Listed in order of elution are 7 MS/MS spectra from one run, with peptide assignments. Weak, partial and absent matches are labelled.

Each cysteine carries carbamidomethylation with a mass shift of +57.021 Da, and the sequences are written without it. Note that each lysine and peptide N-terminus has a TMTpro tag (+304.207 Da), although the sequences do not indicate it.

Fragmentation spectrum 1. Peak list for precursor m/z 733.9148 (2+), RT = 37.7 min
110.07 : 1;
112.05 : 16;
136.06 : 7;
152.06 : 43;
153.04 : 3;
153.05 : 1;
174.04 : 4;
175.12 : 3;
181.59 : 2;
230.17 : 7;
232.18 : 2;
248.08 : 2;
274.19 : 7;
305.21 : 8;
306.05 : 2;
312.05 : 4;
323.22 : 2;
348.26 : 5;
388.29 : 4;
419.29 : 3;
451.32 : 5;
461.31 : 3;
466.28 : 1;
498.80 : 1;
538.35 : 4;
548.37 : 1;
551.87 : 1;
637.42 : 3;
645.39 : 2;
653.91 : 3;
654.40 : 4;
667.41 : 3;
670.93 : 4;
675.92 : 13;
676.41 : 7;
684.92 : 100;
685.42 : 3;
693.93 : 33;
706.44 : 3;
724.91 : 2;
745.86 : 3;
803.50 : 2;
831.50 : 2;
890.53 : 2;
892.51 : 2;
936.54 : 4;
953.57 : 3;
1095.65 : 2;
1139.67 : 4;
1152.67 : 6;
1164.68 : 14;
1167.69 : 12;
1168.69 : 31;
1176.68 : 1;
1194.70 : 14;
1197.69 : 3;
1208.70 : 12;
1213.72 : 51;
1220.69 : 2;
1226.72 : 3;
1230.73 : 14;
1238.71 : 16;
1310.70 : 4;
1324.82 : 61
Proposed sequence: RTTS[Phospho]VSK
ID confidence: 0.45
Not ruled out: RT[Phospho]TSVSK, probability 0.15; RTT[Phospho]SVSK, probability 0.15
The site of the modification is ambiguous.
Explained peaks under the best match: 305.21 is tag ion | 451.32 is y1 | 461.31 is b1 | 538.35 is y2 | 637.42 is y3 | 645.39 is b3-18 | 684.92 is p-98^2+ | 706.44 is y4-98 | 724.91 is p-18^2+ | 831.50 is b5-98

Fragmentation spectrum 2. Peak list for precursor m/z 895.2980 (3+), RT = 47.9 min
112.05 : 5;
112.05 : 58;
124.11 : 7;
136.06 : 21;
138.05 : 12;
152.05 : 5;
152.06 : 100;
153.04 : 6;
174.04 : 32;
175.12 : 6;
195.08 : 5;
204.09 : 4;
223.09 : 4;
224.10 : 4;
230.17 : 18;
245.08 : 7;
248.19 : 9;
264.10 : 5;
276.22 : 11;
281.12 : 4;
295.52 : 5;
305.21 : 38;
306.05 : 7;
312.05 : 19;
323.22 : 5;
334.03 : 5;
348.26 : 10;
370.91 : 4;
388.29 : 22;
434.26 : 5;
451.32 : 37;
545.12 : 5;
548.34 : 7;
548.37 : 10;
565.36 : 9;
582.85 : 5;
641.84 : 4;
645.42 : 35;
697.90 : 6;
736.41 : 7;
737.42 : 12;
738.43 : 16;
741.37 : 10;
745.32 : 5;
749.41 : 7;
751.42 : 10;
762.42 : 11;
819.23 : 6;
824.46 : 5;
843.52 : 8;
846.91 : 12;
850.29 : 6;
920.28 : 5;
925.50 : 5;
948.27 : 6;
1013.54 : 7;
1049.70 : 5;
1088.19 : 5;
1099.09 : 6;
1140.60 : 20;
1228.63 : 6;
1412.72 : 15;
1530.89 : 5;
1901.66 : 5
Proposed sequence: not identified

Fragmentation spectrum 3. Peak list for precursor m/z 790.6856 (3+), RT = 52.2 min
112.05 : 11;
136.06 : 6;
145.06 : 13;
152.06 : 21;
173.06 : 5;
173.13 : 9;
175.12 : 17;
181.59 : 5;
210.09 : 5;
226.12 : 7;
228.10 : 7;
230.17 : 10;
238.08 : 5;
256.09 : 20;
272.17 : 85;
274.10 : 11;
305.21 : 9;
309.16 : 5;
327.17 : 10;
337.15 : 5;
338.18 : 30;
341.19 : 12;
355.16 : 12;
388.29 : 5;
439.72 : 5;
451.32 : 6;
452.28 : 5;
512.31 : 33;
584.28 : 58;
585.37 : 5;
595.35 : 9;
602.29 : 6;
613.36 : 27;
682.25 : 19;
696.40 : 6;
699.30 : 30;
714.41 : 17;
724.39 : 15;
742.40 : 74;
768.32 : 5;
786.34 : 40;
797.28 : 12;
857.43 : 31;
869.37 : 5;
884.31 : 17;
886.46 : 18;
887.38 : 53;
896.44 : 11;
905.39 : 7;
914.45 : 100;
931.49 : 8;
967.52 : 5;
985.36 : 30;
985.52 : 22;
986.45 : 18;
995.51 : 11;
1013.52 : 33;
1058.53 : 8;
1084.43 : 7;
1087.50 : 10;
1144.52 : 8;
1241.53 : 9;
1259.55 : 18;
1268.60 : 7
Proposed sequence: unknown

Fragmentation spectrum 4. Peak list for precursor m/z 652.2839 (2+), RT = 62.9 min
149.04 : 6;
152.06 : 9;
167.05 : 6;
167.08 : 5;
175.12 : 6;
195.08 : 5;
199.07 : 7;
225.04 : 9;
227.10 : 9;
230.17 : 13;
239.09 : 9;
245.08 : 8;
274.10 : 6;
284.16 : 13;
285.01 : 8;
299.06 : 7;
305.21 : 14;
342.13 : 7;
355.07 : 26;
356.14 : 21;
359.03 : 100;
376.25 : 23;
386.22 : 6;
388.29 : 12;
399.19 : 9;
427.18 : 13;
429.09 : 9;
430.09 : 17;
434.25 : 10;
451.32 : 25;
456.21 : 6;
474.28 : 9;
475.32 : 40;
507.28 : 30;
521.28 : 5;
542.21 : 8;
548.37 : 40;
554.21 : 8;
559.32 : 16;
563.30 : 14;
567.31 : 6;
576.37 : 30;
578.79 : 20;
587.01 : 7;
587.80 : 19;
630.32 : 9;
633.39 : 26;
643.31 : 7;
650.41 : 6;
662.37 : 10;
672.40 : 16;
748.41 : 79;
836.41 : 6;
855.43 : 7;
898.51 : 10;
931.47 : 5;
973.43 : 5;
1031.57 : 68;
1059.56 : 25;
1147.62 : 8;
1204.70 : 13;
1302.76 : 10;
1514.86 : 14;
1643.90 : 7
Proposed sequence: unknown

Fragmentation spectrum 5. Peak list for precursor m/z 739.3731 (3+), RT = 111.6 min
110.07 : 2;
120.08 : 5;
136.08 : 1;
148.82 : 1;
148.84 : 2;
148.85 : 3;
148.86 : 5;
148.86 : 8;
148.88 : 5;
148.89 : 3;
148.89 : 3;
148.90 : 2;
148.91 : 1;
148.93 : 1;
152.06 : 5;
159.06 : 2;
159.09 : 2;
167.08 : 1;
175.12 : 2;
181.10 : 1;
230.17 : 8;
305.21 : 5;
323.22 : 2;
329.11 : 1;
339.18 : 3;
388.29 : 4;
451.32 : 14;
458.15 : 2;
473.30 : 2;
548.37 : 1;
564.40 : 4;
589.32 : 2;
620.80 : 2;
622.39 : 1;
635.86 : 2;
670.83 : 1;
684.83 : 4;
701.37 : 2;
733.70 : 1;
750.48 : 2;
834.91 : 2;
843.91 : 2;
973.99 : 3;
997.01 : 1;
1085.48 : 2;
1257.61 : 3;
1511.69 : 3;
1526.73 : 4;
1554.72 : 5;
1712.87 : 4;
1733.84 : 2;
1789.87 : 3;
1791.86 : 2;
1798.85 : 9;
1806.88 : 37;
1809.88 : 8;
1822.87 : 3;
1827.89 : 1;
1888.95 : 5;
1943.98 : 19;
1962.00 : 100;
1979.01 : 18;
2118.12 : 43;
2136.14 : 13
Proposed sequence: not identified

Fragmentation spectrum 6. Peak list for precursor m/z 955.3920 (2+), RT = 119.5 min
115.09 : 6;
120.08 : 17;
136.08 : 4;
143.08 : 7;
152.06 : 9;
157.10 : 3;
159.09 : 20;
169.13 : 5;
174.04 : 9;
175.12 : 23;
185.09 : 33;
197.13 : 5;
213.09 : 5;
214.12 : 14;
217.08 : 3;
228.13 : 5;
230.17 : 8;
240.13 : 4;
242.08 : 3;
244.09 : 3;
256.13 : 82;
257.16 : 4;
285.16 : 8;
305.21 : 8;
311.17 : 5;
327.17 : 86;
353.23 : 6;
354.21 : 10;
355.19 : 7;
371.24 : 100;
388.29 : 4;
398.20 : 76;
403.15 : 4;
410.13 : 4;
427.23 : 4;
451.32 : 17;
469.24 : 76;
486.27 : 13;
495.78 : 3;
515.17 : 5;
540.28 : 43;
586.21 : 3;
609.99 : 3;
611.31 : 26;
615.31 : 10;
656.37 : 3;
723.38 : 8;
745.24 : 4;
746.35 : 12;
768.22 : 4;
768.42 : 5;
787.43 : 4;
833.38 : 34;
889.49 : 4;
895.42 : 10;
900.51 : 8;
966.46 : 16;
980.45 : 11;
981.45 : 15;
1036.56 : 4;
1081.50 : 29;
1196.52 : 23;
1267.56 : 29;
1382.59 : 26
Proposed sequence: not identified

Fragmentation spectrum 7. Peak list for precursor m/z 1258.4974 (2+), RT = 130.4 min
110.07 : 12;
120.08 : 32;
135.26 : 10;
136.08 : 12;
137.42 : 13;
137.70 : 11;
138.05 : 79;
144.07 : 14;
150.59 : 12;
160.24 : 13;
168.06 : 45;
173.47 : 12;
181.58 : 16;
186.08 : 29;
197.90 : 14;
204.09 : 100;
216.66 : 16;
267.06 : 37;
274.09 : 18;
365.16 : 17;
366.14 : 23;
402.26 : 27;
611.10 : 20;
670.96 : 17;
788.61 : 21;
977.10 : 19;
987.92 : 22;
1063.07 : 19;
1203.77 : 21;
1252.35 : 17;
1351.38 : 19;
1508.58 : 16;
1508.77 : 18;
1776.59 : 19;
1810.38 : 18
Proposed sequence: unassigned

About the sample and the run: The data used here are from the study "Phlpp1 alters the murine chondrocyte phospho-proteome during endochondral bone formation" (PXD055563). Sample source (organism): Mus musculus. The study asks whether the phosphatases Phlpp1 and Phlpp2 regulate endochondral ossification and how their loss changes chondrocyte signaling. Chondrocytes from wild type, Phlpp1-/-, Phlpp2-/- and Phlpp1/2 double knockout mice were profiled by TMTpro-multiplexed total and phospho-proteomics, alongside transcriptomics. Sample details: material: chondrocytes; extract: phosphopeptide enriched (Fe-NTA); fraction: 01. Proteolysis was carried out with trypsin. Analysis was carried out on Orbitrap Fusion Lumos.